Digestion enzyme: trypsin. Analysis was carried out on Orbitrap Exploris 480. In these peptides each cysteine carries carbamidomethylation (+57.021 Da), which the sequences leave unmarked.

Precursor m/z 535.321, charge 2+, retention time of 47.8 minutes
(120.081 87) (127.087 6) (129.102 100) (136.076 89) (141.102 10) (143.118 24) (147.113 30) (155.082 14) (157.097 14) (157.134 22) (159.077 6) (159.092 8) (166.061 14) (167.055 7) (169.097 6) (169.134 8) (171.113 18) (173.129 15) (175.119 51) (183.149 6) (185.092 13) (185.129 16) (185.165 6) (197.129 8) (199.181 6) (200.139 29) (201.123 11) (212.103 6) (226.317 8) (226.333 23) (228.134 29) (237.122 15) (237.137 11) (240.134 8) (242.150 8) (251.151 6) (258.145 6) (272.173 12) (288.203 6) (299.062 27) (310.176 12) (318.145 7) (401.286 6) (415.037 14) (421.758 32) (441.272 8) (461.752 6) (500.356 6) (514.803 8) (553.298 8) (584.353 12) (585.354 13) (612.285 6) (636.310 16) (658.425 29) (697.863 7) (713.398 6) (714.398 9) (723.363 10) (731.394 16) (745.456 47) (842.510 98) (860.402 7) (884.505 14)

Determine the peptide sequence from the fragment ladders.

The precursor at m/z 535.321, charge 2+, has a neutral mass of 1068.627 Da.

Start at 19.018 (water plus a proton) and follow the y series from the C-terminus:
y1 175.119: +156.101 = R
y2 288.203: +113.084 = L/I
y3 401.286: +113.083 = L/I
y4 500.356: +99.070 = V
y6 658.425: +158.069 = a gap that may be A + S, or G + T (this step gives no order)
y7 745.456: +87.031 = S
y8 842.510: +97.054 = P
From the last y ion up to MH+: 227.12 = a gap that may be A + R, or L/I + N, or Q + V (this step gives no order)

These steps get as far as <227.12>PS<158.069>VLLR, leaving the gaps open. Each L may be isoleucine.

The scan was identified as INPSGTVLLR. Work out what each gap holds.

IN weighs 227.127, for the gap of 227.12.
GT weighs 158.069, for the gap of 158.069.
Calculated mass 1068.629 Da; observed 1068.627 Da.

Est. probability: 0.99
Annotation:
- y(1), 175.119
- y(2), 288.203
- y(3), 401.286
- y(4), 500.356
- y(6), 658.425
- y(7), 745.456
- y(8), 842.510
- y(8)^2+, 421.758
- b(2), 228.134
- a(2), 200.139
- internal GTV-H2O, 240.134
- internal GTV, 258.145